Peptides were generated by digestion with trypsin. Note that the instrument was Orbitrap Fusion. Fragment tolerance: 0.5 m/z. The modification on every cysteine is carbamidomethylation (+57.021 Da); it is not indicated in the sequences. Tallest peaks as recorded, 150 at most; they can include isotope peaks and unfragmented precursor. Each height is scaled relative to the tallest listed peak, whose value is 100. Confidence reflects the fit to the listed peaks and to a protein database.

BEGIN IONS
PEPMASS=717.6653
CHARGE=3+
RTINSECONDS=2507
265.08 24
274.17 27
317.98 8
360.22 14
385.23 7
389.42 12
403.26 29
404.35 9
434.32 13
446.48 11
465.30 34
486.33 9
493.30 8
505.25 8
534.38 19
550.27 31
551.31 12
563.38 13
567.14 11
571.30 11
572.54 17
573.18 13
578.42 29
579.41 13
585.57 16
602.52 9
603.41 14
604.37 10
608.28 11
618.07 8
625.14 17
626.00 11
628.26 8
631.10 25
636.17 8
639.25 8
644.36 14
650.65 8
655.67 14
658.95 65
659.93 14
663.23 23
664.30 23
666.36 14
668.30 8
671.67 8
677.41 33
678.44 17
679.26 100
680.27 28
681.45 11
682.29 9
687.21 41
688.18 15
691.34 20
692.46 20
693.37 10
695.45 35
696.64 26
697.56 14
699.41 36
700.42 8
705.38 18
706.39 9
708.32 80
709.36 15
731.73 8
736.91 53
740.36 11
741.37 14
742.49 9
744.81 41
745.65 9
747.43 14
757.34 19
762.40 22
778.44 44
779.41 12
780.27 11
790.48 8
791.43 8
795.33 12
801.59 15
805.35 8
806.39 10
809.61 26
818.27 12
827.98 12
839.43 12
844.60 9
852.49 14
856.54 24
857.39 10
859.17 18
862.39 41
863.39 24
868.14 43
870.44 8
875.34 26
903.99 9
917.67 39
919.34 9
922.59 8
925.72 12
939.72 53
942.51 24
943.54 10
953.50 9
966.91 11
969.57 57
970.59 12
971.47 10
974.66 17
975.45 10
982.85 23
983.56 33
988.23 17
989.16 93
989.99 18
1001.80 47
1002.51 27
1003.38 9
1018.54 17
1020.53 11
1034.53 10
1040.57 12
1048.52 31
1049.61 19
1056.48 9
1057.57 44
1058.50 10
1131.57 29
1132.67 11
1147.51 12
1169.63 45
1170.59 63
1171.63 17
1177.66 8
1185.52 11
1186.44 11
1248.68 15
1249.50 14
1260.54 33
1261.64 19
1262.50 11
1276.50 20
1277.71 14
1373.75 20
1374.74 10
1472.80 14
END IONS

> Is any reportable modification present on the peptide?
Yes, it carries oxidation on M15.

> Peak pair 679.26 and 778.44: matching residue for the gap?
The residue mass of valine (V) is 99.07, which matches the gap of 99.18.

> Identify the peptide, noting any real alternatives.
1. ADMVDDEELLELVEM[+15.9949]EVR: 99%

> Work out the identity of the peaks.
679.26 is y5 | 989.16 is b17^2 | 736.91 is b13^2 | 939.72 is b16^2 | 778.44 is y6 | 868.14 is y14^2 | 687.21 is b12^2 | 917.67 is y15^2 | 1260.54 is b11 | 550.27 is y4 | 1131.57 is b10 | 403.26 is y3 | 680.27 is y5 iso1 | 274.17 is y2 | 1373.75 is b12 | 1261.64 is b11 iso1 | 1018.54 is b9 | 801.59 is b14^2 or y13-H2O^2 | 1472.80 is b13 | 779.41 is y6 iso1 | 1040.57 is y17^2 | 551.31 is y4 iso1 | 1020.53 is y8 | 1132.67 is b10 iso1 | 1374.74 is b12 iso1 | 404.35 is y3 iso1 | 317.98 is b3 | 385.23 is y3-H2O

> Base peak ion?
Ion y5 is the peak at m/z 679.26: the last 5 residues (EMEVR), charge 1+.

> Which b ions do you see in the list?
b3, b9, b10, b11, b12, b13, b16 and b17.

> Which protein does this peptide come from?
Elongation factor Tu (tuf, A0AAC9QSY0), residues 139 to 156 (not unique: other genes encoding it, 1).

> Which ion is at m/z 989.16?
The signal at m/z 989.16 corresponds to b17^2, namely the first 17 residues (ADMVDDEELLELVEMEV), charge 2+.